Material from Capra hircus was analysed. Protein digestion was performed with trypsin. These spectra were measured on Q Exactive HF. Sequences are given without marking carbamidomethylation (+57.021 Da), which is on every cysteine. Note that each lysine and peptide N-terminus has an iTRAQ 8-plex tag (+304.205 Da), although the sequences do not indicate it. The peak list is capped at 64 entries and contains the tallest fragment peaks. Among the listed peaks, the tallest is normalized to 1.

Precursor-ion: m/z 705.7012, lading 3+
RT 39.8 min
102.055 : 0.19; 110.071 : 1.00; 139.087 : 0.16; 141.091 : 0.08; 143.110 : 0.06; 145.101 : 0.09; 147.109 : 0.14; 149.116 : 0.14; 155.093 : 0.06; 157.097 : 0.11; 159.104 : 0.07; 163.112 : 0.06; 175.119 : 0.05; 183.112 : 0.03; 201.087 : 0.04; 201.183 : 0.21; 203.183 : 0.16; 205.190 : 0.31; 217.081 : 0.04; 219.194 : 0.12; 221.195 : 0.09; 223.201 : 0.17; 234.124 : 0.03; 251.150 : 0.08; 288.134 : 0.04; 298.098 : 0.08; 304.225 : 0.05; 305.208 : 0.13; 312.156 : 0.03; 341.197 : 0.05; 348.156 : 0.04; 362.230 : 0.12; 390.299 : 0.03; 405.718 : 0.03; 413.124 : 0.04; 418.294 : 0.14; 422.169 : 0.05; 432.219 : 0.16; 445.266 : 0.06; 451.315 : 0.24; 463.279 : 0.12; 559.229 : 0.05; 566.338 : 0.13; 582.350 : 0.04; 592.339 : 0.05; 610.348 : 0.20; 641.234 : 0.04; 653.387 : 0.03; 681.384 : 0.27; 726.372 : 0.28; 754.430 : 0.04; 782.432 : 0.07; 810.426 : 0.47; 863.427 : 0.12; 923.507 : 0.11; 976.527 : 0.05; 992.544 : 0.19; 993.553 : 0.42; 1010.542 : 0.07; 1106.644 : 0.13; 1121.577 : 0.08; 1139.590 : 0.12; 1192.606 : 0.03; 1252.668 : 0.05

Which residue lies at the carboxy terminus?
That is lysine (K).

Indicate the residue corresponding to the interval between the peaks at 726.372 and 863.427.
It works out to 137.055, which fits histidine (H) (residue mass 137.059).

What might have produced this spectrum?
GTFAELSELHCDK
How sure: 99%

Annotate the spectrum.
102.055 → imm E
110.071 → imm H
201.087 → internal-AE
217.081 → internal-SE
251.150 → internal-LH
298.098 → internal-HC
348.156 → internal-FAE
362.230 → b1+
413.124 → internal-HCD
432.219 → y4++
445.266 → b2-H2O+
451.315 → y1+
463.279 → b2+
566.338 → y2+
582.350 → a3+
592.339 → b3-H2O+
610.348 → b3+
653.387 → a4+
681.384 → b4+
726.372 → y3+
782.432 → a5+
810.426 → b5+
863.427 → y4+
923.507 → b6+
976.527 → y5+
992.544 → b7-H2O+
1010.542 → b7+
1121.577 → b8-H2O+
1139.590 → b8+
1252.668 → b9+

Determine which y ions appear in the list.
y1, y2, y3, y4 and y5.